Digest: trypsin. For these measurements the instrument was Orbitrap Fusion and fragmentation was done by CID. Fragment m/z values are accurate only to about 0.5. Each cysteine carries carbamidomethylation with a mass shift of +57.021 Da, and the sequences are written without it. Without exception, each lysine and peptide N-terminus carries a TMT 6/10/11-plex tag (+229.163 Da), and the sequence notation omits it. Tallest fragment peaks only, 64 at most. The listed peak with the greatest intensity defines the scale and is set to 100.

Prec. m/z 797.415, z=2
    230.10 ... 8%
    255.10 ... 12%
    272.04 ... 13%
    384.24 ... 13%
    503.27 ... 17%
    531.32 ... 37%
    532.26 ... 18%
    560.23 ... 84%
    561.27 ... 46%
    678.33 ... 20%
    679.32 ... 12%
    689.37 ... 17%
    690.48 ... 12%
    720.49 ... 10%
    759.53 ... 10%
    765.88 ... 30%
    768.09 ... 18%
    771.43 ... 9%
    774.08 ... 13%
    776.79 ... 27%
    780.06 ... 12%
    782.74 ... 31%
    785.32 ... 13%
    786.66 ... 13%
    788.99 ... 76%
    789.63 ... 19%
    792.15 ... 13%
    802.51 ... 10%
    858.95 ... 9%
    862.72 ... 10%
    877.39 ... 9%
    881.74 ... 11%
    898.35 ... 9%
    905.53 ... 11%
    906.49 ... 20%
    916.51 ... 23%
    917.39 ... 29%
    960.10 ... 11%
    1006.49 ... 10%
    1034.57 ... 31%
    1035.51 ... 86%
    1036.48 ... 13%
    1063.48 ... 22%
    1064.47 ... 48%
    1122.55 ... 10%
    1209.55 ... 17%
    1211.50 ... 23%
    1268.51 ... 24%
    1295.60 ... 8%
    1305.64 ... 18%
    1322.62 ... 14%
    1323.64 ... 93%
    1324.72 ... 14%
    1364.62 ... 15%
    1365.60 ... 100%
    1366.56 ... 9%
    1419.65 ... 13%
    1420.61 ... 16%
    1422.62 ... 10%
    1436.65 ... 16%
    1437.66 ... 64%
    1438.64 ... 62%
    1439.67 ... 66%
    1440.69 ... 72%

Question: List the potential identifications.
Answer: PGFFNLESSNPR
ID confidence: 99%
Alternatives: none close

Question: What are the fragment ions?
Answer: y2-NH3 255.10; y2 272.04; b2 384.24; a3 503.27; b3 531.32; y5 560.23; b4 678.33; y6 689.37; y7-NH3 785.32; y7 802.51; b6 905.53; y8 916.51; b7 1034.57; y9 1063.48; b10-NH3 1305.64; b10 1322.62; b11 1419.65

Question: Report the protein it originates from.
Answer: Laminin subunit gamma-1 (LAMC1, P11047), residues 479 to 490.